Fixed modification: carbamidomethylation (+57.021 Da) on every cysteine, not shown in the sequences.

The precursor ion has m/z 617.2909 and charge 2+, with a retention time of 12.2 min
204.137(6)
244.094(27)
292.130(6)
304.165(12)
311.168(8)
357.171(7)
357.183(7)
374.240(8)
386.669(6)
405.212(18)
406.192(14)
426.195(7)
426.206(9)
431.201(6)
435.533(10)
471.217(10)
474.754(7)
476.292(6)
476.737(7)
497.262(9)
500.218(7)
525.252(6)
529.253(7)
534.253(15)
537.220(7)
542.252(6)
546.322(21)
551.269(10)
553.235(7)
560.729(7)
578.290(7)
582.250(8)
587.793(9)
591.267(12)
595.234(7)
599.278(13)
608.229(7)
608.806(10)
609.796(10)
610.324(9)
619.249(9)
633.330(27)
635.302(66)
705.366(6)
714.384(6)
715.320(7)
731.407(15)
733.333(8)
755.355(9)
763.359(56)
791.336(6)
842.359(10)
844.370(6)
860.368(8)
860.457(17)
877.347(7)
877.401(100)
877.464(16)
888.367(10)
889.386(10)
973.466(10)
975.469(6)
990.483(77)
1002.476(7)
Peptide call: DQLNQSE[Methyl]TER (confidence 55%)
Precursor neutral mass: 1232.567 Da
Marked peaks:
- y2, 304.165
- y3, 405.212
- y5, 635.302
- y6, 763.359
- y7, 877.401
- y8, 990.483
- b2, 244.094
- b3, 357.171
- b4, 471.217
- b5, 599.278
- y7-NH3, 860.368
- y8-NH3, 973.466
- y9-NH3++, 551.269
- b5-NH3, 582.250

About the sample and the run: The sample was prepared from Adineta vaga. The sample: material: whole animal soluble protein extract. The protease used was trypsin. Measurements were performed with timsTOF Pro as the instrument.